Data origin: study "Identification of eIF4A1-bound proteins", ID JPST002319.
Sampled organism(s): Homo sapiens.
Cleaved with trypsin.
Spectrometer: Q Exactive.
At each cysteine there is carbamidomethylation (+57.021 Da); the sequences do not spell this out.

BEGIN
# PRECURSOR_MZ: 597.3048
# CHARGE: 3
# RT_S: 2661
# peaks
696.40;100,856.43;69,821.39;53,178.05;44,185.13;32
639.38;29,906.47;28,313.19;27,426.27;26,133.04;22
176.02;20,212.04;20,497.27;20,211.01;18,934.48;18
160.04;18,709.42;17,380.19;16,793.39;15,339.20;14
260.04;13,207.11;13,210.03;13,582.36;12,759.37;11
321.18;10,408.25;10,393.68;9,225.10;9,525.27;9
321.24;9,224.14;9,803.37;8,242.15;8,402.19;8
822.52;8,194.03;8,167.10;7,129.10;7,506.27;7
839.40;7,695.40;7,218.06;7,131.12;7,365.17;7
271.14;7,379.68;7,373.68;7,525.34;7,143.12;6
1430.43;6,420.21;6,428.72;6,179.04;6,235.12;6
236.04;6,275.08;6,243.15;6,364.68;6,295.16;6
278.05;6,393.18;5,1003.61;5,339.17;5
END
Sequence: GR[+10.0083]PAGGNGSGLCGGGVLGAR[+10.0083] - 0.99
Molecular formula: C58[13C]12H120N20[15N]8O24S
Monoisotopic mass: 1788.8916 Da
Source protein: Protein PRRC2B (PRRC2B, Q5JSZ5)
Order taken from the database: G1-R2, P3-G6, N7-G8, S9-G10, G18-A19
Fragment annotation:
ion	m/z
imm C(cam)	133.04
y1	185.13
b2-NH3	207.11
int. CG	218.06
b2	224.14
int. LGA	242.15
int. GGGV	271.14
int. CGG	275.08
y3	313.19
b8 2+	339.17
b9-H2O 2+	373.68
b10-H2O 2+	402.19
y9-NH3 2+	420.21
y4	426.27
y9 2+	428.72
b6	506.27
y5	525.34
y6	582.36
y7	639.38
y8	696.40
b18-NH3 2+	759.37
a10	793.39
b10-H2O	803.37
b10	821.39
y9-NH3	839.40
y9	856.43
a11	906.47
b11	934.48